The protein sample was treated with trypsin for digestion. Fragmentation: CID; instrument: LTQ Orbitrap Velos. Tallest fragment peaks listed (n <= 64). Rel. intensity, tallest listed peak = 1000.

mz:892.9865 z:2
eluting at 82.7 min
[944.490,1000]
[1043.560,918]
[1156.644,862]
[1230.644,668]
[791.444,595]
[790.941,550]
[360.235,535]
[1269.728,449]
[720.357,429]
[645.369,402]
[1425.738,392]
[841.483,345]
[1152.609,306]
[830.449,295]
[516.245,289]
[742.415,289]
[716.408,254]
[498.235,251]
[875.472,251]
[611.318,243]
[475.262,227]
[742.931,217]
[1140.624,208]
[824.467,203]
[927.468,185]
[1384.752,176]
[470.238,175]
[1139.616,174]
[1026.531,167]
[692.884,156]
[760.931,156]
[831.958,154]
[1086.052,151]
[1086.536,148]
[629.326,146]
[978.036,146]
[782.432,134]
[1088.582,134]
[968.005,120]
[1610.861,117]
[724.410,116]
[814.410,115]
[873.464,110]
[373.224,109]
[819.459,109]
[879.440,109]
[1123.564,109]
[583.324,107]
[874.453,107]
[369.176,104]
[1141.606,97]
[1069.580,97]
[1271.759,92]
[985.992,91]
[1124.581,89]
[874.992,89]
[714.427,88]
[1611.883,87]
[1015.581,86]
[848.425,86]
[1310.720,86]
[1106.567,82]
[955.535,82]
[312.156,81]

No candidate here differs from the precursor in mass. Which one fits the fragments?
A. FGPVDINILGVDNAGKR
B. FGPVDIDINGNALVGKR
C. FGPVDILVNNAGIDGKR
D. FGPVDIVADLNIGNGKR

FGPVDILVNNAGIDGKR, option C. Matching the b and y ions to the spectrum gives 12 for A, 12 for B, 22 for C and 13 for D.

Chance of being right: 99%
Fragment matches: int(PVD) at 312.156 | y3 at 360.235 | int(GPVD) at 369.176 | y4 at 475.262 | b5-H2O at 498.235 | b5 at 516.245 | b6-H2O at 611.318 | b6 at 629.326 | y6 at 645.369 | y13++ at 692.884 | y7 at 716.408 | b7-H2O at 724.410 | b7 at 742.415 | y15-NH3++ at 782.432 | y15++ at 790.941 | y15++ isotope at 791.444 | y16++ at 819.459 | y8 at 830.449 | b8 at 841.483 | y9-NH3 at 927.468 | y9 at 944.490 | b9 at 955.535 | y10-NH3 at 1026.531 | y10 at 1043.560 | b10 at 1069.580 | b11-NH3 at 1123.564 | y11-NH3 at 1139.616 | y11-NH3 isotope at 1140.624 | y11 at 1156.644 | y12 at 1269.728 | b13 at 1310.720 | y13 at 1384.752 | b14 at 1425.738 | b16 at 1610.861